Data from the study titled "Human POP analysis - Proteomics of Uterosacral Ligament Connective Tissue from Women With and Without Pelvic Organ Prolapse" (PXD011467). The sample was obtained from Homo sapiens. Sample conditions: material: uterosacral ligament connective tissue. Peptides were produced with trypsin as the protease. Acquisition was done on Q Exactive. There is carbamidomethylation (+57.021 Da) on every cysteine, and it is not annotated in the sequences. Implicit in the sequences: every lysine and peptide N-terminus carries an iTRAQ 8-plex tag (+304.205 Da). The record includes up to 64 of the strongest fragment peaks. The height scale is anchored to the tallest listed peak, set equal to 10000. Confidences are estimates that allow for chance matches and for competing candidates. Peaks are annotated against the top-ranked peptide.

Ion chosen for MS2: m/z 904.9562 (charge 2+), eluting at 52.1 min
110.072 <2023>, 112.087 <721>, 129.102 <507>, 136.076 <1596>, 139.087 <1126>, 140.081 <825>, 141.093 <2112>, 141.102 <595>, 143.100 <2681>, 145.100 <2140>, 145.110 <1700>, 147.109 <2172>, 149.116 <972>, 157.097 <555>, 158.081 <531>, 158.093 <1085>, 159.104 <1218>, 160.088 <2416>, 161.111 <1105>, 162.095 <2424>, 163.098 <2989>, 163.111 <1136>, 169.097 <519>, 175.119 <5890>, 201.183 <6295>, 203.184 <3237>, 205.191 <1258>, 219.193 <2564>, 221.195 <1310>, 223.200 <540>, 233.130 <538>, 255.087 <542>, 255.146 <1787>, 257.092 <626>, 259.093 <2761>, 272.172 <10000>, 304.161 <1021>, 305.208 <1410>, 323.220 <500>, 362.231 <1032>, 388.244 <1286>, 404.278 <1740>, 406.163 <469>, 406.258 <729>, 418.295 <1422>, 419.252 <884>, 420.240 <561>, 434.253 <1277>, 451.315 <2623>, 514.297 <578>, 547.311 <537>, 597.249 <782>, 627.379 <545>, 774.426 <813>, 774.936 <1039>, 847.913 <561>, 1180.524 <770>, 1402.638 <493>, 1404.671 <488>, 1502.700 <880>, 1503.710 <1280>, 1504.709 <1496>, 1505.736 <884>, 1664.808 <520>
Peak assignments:
m/z 112.09: immonium R-NH3
m/z 158.09: y1-NH3+
m/z 175.12: y1+
m/z 419.25: b1+
m/z 547.31: y4+
m/z 1503.71: b11-H2O+
m/z 1504.71: b11-NH3+
Best match: NWVVTGADDMQIR [60%] or DCRCHSRLFPR with an M+1 precursor [10%] or anything else [30%]
Different peptides fit this precursor.
Observed mass: 1807.898 Da